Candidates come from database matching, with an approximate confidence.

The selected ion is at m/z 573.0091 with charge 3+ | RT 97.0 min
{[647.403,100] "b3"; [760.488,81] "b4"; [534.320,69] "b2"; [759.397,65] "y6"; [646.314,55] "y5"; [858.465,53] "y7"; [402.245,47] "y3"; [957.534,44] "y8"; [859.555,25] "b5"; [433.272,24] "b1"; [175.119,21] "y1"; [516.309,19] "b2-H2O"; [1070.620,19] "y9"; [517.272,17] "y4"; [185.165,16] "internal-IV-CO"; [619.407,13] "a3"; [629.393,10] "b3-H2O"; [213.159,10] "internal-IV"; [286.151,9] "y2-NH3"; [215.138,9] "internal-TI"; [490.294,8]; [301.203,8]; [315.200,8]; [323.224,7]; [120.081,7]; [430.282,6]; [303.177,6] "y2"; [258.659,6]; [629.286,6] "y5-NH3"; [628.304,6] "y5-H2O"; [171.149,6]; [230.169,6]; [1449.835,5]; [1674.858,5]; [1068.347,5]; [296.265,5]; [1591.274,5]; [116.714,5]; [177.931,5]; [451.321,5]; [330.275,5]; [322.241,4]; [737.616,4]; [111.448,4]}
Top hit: [TMTpro]-QTIIVVLEN[Deamidated]VQR 0.99
Modifications: a TMTpro tag on the N-terminus and deamidation on N9
Calculated mass: 1716.0106 Da
Precursor mass error: -3.0 ppm
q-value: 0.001
Protein match: Apolipoprotein B-100 (APOB, P04114)

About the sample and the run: Source species: Homo sapiens. Peptides were produced with trypsin as the protease. Instrument: Orbitrap Exploris 480; fragmentation: HCD.